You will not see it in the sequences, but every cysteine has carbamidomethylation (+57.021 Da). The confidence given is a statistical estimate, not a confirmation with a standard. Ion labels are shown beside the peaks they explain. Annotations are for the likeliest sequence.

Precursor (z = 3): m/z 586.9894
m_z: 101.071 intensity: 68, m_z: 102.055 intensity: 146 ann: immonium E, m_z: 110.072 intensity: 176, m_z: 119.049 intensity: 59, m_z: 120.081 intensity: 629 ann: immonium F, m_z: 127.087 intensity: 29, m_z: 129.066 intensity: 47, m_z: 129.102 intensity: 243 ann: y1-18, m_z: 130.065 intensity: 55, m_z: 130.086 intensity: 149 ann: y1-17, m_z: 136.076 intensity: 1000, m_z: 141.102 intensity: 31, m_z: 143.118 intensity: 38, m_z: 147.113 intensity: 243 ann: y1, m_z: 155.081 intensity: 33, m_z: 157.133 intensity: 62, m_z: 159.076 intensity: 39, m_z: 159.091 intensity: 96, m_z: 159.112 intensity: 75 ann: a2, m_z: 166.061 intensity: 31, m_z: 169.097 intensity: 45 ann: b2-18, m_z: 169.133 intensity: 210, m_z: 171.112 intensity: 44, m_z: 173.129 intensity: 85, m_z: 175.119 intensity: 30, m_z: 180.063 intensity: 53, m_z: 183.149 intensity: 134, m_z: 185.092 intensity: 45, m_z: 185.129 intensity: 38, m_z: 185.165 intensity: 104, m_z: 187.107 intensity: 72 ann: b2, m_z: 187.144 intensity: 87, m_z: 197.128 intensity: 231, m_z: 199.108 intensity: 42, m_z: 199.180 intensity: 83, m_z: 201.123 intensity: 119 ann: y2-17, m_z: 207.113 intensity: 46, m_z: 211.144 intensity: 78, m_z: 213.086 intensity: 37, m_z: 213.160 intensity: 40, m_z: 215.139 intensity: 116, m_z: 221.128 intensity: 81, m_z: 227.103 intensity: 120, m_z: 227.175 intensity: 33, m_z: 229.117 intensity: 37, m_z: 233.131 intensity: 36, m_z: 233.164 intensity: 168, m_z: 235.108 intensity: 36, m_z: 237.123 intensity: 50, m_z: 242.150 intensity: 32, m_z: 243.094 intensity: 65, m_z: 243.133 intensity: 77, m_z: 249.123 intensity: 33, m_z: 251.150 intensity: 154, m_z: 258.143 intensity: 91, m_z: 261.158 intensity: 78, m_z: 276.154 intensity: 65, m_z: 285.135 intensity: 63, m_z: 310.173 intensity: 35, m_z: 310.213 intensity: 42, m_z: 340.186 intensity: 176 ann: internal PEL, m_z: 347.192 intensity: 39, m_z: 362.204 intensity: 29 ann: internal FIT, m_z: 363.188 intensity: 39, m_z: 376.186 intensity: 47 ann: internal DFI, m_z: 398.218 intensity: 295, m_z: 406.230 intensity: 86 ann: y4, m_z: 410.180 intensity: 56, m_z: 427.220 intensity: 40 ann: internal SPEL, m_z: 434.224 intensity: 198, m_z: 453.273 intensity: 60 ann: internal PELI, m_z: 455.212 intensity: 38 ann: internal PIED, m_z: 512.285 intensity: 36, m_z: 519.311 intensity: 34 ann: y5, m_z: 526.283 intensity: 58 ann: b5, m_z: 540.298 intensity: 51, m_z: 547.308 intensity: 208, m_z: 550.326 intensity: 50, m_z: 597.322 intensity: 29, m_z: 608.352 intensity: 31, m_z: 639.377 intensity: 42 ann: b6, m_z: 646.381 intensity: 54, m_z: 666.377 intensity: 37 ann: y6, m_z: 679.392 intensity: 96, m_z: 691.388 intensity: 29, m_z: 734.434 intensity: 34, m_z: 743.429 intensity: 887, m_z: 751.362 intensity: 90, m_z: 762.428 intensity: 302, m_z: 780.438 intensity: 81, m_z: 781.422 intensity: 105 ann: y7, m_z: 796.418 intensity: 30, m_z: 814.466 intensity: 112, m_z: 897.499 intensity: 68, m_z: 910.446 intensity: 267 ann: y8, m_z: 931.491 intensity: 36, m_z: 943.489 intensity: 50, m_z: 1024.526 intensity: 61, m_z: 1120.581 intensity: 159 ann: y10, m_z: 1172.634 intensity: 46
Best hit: VSPELIPIEDFITSAK
Posterior probability: 0.99
Next best: none close
Elemental formula: C81H131N17O26; Calculated mass: 1757.9451 Da; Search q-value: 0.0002; Organism: Danio rerio; Order not fixed by the main ion series: V1-S2, P3-L5, P7-I8, T13-A15

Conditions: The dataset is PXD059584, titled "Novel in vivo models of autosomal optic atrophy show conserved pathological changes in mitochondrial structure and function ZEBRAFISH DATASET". The material is from Danio rerio. Experimental condition: material: larval heads. Proteolysis: trypsin. Instrument = Q Exactive. Where isotope peaks gave a fragment's charge, it was converted to its singly charged m/z.